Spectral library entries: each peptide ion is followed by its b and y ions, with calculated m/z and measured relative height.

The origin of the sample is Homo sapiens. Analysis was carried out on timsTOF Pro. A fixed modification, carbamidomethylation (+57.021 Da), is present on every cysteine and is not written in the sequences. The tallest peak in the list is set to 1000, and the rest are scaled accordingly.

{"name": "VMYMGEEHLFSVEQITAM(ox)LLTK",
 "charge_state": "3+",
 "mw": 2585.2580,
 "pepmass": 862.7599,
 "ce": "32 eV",
 "peakList": {"231.116": [269, "b2"],"361.245": [215, "y3"],"394.180": [503, "b3"],"474.329": [718, "y4"],"517.799": [711, "y9²⁺"],"582.321": [248, "y10²⁺"],"621.364": [665, "y5"],"631.855": [873, "y11²⁺"],"662.789": [725, "b11²⁺"],"692.401": [812, "y6"],"711.284": [946, "b6"],"712.323": [349, "b12²⁺"],"776.844": [933, "b13²⁺"],"793.449": [356, "y7"],"840.873": [1000, "b14²⁺"],"897.415": [832, "b15²⁺"],"906.533": [342, "y8"],"1031.530": [403, "y18²⁺"],"1034.591": [302, "y9"],"1090.470": [329, "b9"],"1097.050": [269, "y19²⁺"],"1113.518": [423, "b19²⁺"],"1163.634": [591, "y10"],"1170.060": [671, "b20²⁺"],"1178.582": [946, "y20²⁺"],"1349.734": [429, "y12"]}}

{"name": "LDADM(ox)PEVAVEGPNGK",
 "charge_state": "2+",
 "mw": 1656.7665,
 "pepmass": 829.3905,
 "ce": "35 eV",
 "peakList": {"472.251": [1000, "y5"],"562.218": [893, "b5"],"700.362": [592, "y7"],"771.400": [204, "y8"],"887.382": [291, "b8"],"958.419": [660, "b9"],"1096.563": [971, "y11"]}}

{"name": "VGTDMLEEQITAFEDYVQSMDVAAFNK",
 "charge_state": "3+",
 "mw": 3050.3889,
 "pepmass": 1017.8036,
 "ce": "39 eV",
 "peakList": {"261.156": [811, "y2"],"373.172": [349, "b4"],"408.224": [770, "y3"],"479.261": [1000, "y4"],"504.212": [391, "b5"],"550.298": [444, "y5"],"555.766": [698, "y10²⁺"],"605.300": [533, "y11²⁺"],"617.296": [586, "b6"],"649.367": [521, "y6"],"746.339": [71, "b7"],"764.394": [391, "y7"],"875.382": [308, "b8"],"882.401": [817, "y15²⁺"],"895.434": [231, "y8"],"917.919": [580, "y16²⁺"],"968.443": [266, "y17²⁺"],"982.466": [698, "y9"],"1003.440": [355, "b9"],"1110.525": [485, "y10"],"1116.524": [53, "b10"],"1153.536": [545, "y20²⁺"],"1209.593": [219, "y11"],"1217.572": [260, "b11"],"1435.677": [331, "b13"]}}

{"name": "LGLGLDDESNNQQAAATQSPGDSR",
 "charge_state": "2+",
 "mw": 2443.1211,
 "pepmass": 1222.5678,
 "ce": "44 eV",
 "peakList": {"262.151": [767, "y2"],"618.284": [631, "y6"],"746.343": [511, "y7"],"813.399": [173, "b8"],"847.390": [1000, "y8"],"900.431": [504, "b9"],"989.465": [579, "y10"],"1316.619": [158, "y13"]}}